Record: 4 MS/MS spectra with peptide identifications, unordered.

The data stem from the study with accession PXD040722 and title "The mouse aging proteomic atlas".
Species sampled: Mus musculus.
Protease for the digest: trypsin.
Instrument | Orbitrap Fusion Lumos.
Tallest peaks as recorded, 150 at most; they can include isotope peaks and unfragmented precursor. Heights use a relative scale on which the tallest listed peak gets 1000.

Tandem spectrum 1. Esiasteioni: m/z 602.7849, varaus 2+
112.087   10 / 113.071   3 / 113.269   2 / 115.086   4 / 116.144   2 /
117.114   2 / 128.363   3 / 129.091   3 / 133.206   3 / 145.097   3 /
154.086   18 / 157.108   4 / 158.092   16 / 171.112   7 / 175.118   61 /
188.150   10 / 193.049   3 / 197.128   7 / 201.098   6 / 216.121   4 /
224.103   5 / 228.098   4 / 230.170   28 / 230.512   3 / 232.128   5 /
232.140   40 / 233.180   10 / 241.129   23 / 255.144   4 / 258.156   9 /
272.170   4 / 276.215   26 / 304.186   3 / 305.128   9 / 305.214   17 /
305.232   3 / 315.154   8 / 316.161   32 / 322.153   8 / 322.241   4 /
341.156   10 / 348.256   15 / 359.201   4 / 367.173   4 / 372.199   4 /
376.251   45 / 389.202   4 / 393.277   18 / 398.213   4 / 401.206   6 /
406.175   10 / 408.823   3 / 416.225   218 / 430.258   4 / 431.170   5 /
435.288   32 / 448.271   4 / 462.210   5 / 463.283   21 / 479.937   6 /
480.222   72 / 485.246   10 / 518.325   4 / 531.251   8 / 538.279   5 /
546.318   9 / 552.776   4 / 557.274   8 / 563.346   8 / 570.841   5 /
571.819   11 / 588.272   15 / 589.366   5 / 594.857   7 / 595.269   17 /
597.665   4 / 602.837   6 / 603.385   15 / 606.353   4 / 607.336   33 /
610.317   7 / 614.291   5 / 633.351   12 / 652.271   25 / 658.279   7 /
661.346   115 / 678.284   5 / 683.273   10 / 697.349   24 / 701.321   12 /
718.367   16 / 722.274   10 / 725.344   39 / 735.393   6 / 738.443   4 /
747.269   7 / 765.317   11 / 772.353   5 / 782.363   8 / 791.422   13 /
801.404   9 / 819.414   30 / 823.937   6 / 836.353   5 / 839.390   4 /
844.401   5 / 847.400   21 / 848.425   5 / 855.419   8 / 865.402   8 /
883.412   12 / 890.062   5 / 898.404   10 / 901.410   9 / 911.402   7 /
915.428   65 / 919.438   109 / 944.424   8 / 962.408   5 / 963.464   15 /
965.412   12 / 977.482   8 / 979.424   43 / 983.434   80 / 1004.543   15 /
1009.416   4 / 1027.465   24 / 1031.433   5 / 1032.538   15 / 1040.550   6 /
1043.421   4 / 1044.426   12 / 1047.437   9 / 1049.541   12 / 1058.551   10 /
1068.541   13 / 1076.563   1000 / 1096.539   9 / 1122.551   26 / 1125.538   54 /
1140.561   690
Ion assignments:
imm. R-NH3	112.087
y1-H2O	157.108
y1-NH3	158.092
y1	175.118
y2-CH4SO	258.156
y2-NH3	305.128
intact tag	305.214
y2	322.153
a1	348.256
y3-CH4SO	359.201
b1	376.251
y3-NH3	406.175
y4-CH4SO	416.225
a2	435.288
y4-H2O	462.210
b2	463.283
y4	480.222
y5-CH4SO	531.251
b3-CH4SO	546.318
b3	610.317
b4-CH4SO	661.346
y6-CH4SO	678.284
a4	697.349
b5-CH4SO	718.367
b4	725.344
y7-CH4SO	765.317
b5	782.363
b6-CH4SO	819.414
a6	855.419
b6-H2O	865.402
b6	883.412
First choice: [TMTpro]-ASM[Oxidation]DGTM[Oxidation]R (prob. 90%)
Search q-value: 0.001
Order taken from the database: none

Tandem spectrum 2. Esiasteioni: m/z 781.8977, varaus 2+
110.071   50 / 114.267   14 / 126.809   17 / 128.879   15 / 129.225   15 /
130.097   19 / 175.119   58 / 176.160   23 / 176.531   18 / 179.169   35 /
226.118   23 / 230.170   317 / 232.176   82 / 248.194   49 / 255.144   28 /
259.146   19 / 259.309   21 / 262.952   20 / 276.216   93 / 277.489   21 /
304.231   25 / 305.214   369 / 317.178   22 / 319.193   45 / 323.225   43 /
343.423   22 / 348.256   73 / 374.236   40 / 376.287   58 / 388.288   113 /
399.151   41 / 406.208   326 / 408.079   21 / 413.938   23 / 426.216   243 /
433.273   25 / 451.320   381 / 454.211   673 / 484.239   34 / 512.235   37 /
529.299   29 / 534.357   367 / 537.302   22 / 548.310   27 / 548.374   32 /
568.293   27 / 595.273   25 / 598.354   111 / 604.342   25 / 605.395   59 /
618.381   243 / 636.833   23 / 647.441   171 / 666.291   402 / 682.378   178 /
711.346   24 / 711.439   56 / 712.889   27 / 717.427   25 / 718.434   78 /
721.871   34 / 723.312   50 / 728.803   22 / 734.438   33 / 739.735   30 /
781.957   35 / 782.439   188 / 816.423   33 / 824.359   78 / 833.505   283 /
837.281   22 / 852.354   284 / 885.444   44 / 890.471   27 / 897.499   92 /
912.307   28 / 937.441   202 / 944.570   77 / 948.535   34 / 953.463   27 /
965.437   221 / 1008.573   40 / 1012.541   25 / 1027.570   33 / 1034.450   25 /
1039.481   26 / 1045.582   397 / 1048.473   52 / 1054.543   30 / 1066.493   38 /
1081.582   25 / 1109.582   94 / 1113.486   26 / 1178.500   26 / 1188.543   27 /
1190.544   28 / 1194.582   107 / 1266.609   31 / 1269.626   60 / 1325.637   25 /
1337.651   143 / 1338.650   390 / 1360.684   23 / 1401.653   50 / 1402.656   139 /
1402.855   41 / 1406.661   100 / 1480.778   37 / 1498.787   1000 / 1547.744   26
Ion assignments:
intact tag	305.214
internal PDGE	399.151
a1	426.216
y1	451.320
b1	454.211
internal PDGEI	512.235
y2-CH4SO	534.357
y2	598.354
y3-CH4SO	647.441
b3	666.291
y3	711.439
b4	723.312
a5	824.359
y5-CH4SO	833.505
b5	852.354
y5	897.499
a6	937.441
y6-CH4SO	948.535
b6	965.437
y7-CH4SO	1045.582
b7-CH4SO	1048.473
y7	1109.582
First choice: [+304.2071]-C[+45.9877]PDGEIM[+15.9949]K[+304.2071] (prob. 90%)

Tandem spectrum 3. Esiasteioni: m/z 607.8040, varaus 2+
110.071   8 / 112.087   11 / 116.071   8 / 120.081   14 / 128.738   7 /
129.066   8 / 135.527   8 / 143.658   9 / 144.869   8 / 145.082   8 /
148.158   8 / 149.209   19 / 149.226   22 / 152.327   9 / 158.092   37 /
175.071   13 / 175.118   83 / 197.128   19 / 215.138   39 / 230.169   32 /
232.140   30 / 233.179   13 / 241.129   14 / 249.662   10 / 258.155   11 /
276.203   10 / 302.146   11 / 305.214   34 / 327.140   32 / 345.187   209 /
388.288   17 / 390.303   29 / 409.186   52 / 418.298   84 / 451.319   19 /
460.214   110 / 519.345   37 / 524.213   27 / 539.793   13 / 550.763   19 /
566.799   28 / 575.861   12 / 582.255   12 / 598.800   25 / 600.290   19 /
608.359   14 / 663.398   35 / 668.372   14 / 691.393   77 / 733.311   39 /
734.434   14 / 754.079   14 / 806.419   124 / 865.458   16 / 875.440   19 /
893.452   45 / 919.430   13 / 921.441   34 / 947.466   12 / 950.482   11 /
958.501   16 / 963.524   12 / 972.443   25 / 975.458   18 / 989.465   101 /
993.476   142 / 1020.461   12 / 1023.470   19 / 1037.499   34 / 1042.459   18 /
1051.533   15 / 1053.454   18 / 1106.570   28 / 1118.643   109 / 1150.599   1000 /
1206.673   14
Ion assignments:
imm. R-NH3	112.087
y1-NH3	158.092
y1	175.118
y2-CH4SO	258.155
intact tag	305.214
y3-CH4SO	345.187
a1	390.303
y3	409.186
b1	418.298
y4-CH4SO	460.214
b2	519.345
y4	524.213
p-H2O 2+	598.800
a4	663.398
b4	691.393
y7-CH4SO	733.311
b5	806.419
a6	865.458
b6-H2O	875.440
b6	893.452
First choice: [TMTpro]-ITGDDSM[Oxidation]R (prob. 99%)
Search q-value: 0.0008
Order taken from the database: G3-D4

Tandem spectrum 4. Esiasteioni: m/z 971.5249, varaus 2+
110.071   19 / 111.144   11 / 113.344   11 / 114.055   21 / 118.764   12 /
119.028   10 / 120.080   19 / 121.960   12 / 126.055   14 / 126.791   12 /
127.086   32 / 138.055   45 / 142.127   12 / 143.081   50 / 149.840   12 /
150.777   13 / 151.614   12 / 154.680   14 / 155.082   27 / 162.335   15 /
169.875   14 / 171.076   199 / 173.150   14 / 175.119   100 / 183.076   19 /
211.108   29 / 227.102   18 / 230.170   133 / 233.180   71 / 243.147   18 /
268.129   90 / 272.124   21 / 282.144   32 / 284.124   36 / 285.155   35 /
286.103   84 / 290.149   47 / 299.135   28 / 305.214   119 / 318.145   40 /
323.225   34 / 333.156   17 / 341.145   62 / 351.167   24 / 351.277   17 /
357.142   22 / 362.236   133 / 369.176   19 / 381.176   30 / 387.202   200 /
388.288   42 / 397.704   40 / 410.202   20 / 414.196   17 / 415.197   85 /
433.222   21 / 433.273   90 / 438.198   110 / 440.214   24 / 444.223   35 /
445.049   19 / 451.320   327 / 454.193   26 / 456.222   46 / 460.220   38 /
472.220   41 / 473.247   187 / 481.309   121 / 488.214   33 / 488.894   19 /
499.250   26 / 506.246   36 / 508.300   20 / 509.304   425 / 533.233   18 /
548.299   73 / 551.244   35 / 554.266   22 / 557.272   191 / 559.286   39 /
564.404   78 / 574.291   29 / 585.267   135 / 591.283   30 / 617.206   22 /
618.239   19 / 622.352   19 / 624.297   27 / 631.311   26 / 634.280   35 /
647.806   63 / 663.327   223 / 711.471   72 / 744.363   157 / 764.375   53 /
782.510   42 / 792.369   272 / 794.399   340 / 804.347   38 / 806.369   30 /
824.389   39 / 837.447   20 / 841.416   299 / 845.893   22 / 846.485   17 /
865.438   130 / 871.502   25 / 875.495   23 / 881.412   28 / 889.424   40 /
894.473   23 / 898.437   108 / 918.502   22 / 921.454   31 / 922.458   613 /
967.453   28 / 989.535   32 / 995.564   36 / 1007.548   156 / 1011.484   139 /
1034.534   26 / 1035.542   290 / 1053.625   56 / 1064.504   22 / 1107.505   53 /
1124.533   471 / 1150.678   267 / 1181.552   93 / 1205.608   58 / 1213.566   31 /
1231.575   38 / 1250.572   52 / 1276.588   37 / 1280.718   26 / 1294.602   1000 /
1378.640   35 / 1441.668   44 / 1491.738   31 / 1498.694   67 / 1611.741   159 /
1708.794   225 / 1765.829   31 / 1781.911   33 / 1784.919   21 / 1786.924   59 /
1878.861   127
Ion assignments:
imm. F	120.080
intact tag	305.214
b1	433.273
y1	451.320
b2	548.299
y2	564.404
b3	663.327
y3	711.471
a4	764.375
y4	782.510
b4	792.369
b5	889.424
y7	1053.625
y8	1150.678
b9-H2O	1213.566
b9	1231.575
b10	1378.640
b11	1491.738
First choice: [TMTpro]-QDDEPPSSAFIK[TMTpro] (prob. 99%)
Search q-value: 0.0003
Order taken from the database: P6-S8